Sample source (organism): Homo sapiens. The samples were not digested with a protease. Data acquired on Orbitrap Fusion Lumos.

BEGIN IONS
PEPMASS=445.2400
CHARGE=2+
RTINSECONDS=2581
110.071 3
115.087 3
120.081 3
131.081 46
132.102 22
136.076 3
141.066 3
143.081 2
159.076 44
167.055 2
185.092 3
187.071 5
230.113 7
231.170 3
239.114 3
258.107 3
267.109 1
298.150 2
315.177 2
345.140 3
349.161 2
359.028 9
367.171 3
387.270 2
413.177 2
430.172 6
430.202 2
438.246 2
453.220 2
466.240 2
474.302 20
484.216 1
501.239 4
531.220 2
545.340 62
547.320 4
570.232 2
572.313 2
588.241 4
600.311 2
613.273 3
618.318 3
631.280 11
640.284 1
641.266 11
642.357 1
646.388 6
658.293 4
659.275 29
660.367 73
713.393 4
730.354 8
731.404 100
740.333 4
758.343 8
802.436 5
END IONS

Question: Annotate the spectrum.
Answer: y1 +L 132.102 | y2 +V 231.170 | y3 +R 387.270 | y4 +S 474.302 | y5 +A 545.340 | y6 +D 660.367 | y7 +A 731.404 | y8 +A 802.436 | b2 +SA 159.076 | b3 +A 230.113 | b4 +D 345.140 | y6-H2O 642.357 | y7-H2O 713.393 | b2-H2O 141.066 | a2 131.081 | internal AA-CO 115.087 | internal AA 143.081 | internal AD 187.071 | internal AAD 258.107 | internal ASR 315.177 | internal DASR 430.202

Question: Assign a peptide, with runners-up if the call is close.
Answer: SAADASRVL - secure, 99%

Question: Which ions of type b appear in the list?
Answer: b2, b3 and b4.

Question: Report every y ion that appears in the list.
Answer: y1, y2, y3, y4, y5, y6, y7 and y8.

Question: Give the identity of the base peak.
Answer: m/z: 731.404 | Ion: y7 | Description: the last 7 residues (ADASRVL), charge 1+

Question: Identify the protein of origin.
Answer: Ubiquitin-like protein 4A (UBL4A, P11441), residues 108 to 116.